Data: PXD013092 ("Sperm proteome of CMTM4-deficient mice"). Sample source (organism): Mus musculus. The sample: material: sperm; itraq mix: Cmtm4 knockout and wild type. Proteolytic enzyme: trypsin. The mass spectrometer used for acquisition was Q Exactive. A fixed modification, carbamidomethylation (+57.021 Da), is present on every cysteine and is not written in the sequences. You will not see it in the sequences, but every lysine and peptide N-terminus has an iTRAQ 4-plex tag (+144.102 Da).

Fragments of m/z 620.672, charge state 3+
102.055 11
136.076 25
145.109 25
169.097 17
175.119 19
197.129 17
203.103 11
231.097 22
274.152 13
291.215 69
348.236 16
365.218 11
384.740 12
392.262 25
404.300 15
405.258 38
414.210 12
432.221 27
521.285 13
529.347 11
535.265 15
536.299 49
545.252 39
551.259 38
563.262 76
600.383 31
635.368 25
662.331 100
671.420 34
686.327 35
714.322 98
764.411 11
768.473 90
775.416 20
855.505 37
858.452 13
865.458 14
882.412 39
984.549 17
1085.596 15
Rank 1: EASMVITESPAALQLR
Reliability: 99%
PTMs: only the fixed ones
Theoretical neutral mass: 1858.9944 Da
Backbone bonds with an ion: 12 of 15
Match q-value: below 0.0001
Protein: Stomatin (Stom, P54116)
Protein positions: 236-251
Precursor neutral mass: 1858.994 Da
Residues whose order the peaks leave open: A2-S3, L13-L15
Peak assignments:
662.33,b5
768.47,y7
563.26,b4
545.25,b4-H2O
855.51,y8
671.42,y6
600.38,y5
432.22,b3
145.11,tag ion
231.10,internal TE
775.42,b6
175.12,y1
984.55,y9
169.10,internal PA
535.27,a4
1085.60,y10
274.15,b1
858.45,b7-H2O
384.74,y7++
414.21,b3-H2O
203.10,internal TE-CO
529.35,y4
102.06,immonium E